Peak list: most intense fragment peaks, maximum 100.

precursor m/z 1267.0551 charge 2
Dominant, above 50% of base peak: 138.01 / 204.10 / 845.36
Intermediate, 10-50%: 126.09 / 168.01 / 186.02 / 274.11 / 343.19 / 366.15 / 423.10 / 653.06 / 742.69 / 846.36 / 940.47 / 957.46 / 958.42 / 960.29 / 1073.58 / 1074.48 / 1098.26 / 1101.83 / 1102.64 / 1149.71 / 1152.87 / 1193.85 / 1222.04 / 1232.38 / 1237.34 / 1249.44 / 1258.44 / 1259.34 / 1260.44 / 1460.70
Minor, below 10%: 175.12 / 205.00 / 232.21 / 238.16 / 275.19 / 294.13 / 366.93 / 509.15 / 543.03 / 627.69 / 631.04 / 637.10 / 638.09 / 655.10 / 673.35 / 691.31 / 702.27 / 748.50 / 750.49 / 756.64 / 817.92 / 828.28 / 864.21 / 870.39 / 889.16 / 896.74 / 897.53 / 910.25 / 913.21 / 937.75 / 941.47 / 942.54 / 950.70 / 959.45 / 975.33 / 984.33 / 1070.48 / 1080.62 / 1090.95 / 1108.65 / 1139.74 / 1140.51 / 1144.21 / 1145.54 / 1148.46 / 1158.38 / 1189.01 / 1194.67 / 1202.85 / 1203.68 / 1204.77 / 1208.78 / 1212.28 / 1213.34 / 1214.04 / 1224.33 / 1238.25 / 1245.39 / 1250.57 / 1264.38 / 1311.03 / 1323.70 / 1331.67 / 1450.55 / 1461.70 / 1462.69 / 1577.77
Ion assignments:
175.12 → y1
957.46 → y7
1070.48 → y8
1331.67 → y10
1460.70 → y11
1189.01 → y19++
343.19 → b3
845.36 → b7
1073.58 → b9
423.10 → y3-NH3
828.28 → b7-NH3
186.02 → a2
702.27 → a6
940.47 → b8-H2O or y7-NH3
1258.44 → precursor-H2O++
846.36 → b7 M+1
1074.48 → b9 M+1
1461.70 → y11 M+1
Interpretation: RGEQC[+57.0215]VDIDEC[+57.0215]TIPPYC[+57.0215]HQR
Estimated probability: 0.99
Modified residues: carbamidomethylation on C5, carbamidomethylation on C11 and carbamidomethylation on C17 | Mass error: +0.5 ppm | Intensity explained: 25% | Bonds covered: 8 of 19 | Measured neutral mass: 2532.096 Da

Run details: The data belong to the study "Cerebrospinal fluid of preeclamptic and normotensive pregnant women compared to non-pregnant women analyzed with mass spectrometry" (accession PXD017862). The sample originates from Homo sapiens. The study asks whether pregnancy-related proteins in cerebrospinal fluid are associated with preeclampsia. CSF collected at spinal anesthesia from preeclamptic women, normotensive pregnant women and non-pregnant women was compared by label-free proteomics. The sample: material: cerebrospinal fluid; clinical group: preeclampsia. Peptides were produced with trypsin as the protease. The peptides were measured on Orbitrap Fusion Lumos. MS2 resolution: low (0.5 m/z tolerance).